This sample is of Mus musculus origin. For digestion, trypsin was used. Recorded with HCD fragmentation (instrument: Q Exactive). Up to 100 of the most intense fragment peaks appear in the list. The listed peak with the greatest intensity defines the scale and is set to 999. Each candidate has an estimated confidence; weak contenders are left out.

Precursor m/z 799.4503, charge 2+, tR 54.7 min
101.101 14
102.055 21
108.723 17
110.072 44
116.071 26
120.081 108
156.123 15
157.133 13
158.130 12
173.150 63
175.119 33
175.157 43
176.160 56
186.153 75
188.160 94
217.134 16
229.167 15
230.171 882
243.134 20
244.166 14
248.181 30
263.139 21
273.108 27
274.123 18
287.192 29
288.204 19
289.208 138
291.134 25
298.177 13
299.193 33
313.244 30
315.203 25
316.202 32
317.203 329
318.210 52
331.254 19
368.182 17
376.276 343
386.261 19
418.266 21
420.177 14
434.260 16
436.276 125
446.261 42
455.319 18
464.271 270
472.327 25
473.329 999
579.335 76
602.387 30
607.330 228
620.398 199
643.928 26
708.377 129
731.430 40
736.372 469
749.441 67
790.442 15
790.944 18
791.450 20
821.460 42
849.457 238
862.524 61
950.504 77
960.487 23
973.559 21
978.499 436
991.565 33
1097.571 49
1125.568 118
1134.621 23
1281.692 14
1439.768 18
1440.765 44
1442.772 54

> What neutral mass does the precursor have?
A neutral mass of 1596.886 Da follows from (m/z − 1.00728) × 2.

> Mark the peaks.
376.276 y_1 +K(+229.16) | 473.329 y_2 +P | 620.398 y_3 +F | 749.441 y_4 +E | 862.524 y_5 +L | 991.565 y_6 +E | 1134.621 y_7 +E(+14.02) | 1281.692 y_8 +F | 317.203 b_1 +(+229.16)-S | 464.271 b_2 +F | 607.330 b_3 +E(+14.02) | 736.372 b_4 +E | 849.457 b_5 +L | 978.499 b_6 +E | 1125.568 b_7 +F | 455.319 y_2-H2O | 602.387 y_3-H2O | 731.430 y_4-H2O | 973.559 y_6-H2O | 446.261 b_2-H2O | 960.487 b_6-H2O | 289.208 a_1 | 436.276 a_2 | 579.335 a_3 | 708.377 a_4 | 821.460 a_5 | 950.504 a_6 | 1097.571 a_7 | 790.442 prec-H2O 2+ | 243.134 internal EL | 263.139 internal FE(+14.02)-CO | 273.108 internal E(+14.02)E | 291.134 internal FE(+14.02) | 420.177 internal FE(+14.02)E | 102.055 immonium E | 120.081 immonium F | 230.171 whole tag | 790.944 prec-H2O 2+ isotope | 791.450 prec-H2O 2+ 2nd isotope

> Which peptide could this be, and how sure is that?
1. (+229.16)-SFE(+14.02)ELEFPK(+229.16): probable

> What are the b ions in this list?
b1, b2, b3, b4, b5, b6 and b7.

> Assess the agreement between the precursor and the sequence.
Using the theoretical m/z of 799.4475, one obtains an error of +3.5 ppm.

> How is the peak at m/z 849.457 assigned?
What appears at m/z 849.457 is b_5, namely the first 5 residues (SFEEL), charge 1+.

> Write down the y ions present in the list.
y1, y2, y3, y4, y5, y6, y7 and y8.